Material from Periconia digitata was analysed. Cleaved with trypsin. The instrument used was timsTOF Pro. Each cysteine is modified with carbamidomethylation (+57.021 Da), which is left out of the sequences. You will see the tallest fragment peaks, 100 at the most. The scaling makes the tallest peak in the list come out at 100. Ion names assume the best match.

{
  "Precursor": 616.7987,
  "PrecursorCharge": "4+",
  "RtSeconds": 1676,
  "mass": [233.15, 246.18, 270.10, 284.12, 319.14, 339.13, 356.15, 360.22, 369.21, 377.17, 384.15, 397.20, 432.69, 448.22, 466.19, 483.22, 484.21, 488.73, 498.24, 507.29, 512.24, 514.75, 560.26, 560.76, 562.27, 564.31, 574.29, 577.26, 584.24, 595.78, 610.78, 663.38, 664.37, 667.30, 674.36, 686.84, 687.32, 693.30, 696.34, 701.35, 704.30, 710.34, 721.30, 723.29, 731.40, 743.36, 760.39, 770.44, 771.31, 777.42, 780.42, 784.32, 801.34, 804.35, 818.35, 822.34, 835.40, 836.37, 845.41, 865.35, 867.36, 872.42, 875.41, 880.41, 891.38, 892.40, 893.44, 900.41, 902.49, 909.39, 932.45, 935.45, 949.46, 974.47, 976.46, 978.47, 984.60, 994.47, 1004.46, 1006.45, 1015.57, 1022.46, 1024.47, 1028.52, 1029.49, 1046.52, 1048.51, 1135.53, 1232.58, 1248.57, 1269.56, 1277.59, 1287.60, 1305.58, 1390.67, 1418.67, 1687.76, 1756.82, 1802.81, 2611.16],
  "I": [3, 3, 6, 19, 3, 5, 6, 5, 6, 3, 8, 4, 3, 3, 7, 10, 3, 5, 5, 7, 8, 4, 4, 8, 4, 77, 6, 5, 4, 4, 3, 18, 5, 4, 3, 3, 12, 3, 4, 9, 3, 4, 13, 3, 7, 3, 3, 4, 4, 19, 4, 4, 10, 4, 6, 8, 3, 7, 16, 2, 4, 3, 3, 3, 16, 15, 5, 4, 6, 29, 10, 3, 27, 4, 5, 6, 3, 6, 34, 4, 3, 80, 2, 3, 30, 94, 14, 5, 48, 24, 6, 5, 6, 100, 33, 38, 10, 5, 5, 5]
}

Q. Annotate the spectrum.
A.
246.18: y2 +VK
360.22: y3 +N
507.29: y4 +F
564.31: y5 +G
663.38: y6 +V
777.42: y7 +N
949.46: y9 +GD
1046.52: y10 +P
584.24: b5
721.30: b6 +H
822.34: b7 +T
909.39: b8 +S
1022.46: b9 +L
560.26: b10^2+ +P
1248.57: b11 +E
1305.58: b12 +G
1418.67: b13 +L
1687.76: b16 +PGD
760.39: y7-17
875.41: y8-17
932.45: y9-17
1028.52: y10-18
1029.49: y10-17
514.75: y10-18^2+
804.35: b7-18
891.38: b8-18
1004.46: b9-18
1287.60: b12-18
835.40: b16-18^2+
892.40: b17-18^2+
693.30: a6
994.47: a9
1390.67: a13
270.10: int PGD
284.12: int PEG
319.14: int GFN
384.15: int PGDN
483.22: int PGDNV

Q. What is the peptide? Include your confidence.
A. SVEMHHTSLPEGLPGDNVGFNVK
Confidence in the match: firm

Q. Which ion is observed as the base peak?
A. The ion observed at m/z 1305.58 is b12. It represents the first 12 residues (SVEMHHTSLPEG), charge 1+.

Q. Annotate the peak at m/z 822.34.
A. Ion: b7. m/z: 822.34. Corresponds to the first 7 residues (SVEMHHT), charge 1+.

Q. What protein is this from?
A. Elongation factor 1-alpha (PDIGIT_LOCUS6893, A0A9W4XJF6), residues 288 to 310; the same sequence is also encoded elsewhere (other genes: 1).

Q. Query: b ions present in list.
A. b5, b6, b7, b8, b9, b10, b11, b12, b13 and b16.